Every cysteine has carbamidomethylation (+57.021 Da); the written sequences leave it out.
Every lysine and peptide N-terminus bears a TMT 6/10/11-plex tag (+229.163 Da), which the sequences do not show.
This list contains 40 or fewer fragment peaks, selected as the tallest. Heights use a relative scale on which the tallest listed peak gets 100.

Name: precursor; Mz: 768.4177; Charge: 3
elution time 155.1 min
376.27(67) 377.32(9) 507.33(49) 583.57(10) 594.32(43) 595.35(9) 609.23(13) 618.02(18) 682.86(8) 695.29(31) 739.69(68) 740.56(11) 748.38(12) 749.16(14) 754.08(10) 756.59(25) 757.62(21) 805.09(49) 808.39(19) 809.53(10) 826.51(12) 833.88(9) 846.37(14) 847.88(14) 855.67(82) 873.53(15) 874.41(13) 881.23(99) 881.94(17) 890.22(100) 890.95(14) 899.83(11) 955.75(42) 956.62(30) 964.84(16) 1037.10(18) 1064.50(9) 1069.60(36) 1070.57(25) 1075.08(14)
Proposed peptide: YGEFFPVPESILTSMK 99%
Modifications: only the fixed ones
Elemental formula: C103[13C]8H169N19[15N]2O29S
Error: -0.5 ppm
Share of listed intensity explained: 57%
Backbone bonds with an ion: 7 of 15
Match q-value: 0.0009
From protein: Tryptophan--tRNA ligase, mitochondrial (WARS2, Q9UGM6)
Protein positions: 200-215
Order taken from the database: Y1-F5, P6-V7, P8-I11
Fragment annotation: 376.27 [y1], 507.33 [y2], 594.32 [y3], 695.29 [y4], 808.39 [y5], 618.02 [y9 2+], 873.53 [b5], 1069.60 [b7], 748.38 [b11 2+], 805.09 [b12 2+], 855.67 [b13 2+], 682.86 [b10-H2O 2+], 890.22 [b14-H2O 2+], 955.75 [b15-H2O 2+ or y15 2+], 377.32 [y1 isotope], 595.35 [y3 isotope], 809.53 [y5 isotope], 1070.57 [b7 isotope]

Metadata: Taxon: Homo sapiens. Recorded for this sample: fraction: 2. The protease used was trypsin. Peptides were fragmented with CID and the spectra were recorded on Orbitrap Fusion Lumos. Fragment masses are of low resolution, good to about 0.5 m/z.